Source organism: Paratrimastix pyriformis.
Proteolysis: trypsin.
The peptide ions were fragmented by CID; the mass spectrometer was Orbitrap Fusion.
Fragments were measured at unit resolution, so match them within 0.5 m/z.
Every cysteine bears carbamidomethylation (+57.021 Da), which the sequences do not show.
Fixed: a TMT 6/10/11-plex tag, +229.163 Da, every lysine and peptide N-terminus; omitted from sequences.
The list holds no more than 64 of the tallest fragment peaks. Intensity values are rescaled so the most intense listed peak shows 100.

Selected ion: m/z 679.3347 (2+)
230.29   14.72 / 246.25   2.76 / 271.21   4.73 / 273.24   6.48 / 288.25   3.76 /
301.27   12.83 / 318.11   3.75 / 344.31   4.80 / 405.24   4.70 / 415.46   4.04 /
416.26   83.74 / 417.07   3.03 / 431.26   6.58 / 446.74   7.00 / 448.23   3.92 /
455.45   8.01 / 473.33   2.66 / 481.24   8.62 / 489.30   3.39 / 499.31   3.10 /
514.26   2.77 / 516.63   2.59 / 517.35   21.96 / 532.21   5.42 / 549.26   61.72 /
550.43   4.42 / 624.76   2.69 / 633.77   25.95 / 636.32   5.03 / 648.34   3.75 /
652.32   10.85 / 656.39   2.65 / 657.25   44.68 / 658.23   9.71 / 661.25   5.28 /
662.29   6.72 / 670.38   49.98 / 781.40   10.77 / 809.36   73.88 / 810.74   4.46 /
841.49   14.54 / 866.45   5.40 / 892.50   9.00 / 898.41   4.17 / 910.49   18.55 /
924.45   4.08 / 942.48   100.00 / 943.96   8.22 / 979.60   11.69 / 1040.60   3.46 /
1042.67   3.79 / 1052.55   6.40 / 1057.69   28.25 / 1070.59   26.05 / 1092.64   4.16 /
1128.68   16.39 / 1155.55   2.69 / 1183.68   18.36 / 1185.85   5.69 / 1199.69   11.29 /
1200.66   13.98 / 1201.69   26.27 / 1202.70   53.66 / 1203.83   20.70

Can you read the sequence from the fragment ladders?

Converting the precursor at m/z 679.3347 (2+) to neutral mass gives 1356.655 Da.

y ladder from the C-terminus, baseline water + proton = 19.018:
y2 288.25: +269.23 = a mass that would fit L/I + R
y3 448.23: +159.98 = C(+57.02)
y4 549.26: +101.03 = T
y6 841.49: +292.23 = a mass that would fit E + Y
y7 942.48: +100.99 = T
y8 1057.69: +115.21 = D
Subtracting the last y ion from MH+: 299.97 = A with the terminal +229.16

Series: b; read from: N-terminus; start: a proton (1.007):
b1 301.27: +300.26 = A with the terminal +229.16
b2 416.26: +114.99 = D
b3 517.35: +101.09 = T
b5 809.36: +292.01 = a mass that would fit E + Y
b6 910.49: +101.13 = T
b7 1070.59: +160.10 = C(+57.02)
b8 1183.68: +113.09 = L/I
From the final b ion to the whole peptide (MH+ minus water): 155.97 = R

Together the steps give ADT[gap 292.01]TCLR, with each open stretch written as its mass. Read L as L or I.

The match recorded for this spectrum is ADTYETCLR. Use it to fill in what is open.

- YE: calculated 292.106, observed 292.01
Calculated mass 1356.655 Da; observed 1356.655 Da.

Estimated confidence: very high
Interpreted peaks:
942.48  y7
416.26  b2
809.36  b5
549.26  y4
670.38  parent-H2O^2
1057.69  y8
1070.59  b7
517.35  b3
910.49  b6
1183.68  b8
841.49  y6
301.27  b1
781.40  a5
892.50  b6-H2O
662.29  b4-H2O
431.26  y3-NH3
273.24  a1
1052.55  b7-H2O
271.21  y2-NH3
550.43  y4 M+1
924.45  y7-H2O
448.23  y3
288.25  y2
489.30  a3
499.31  b3-H2O
417.07  b2 M+1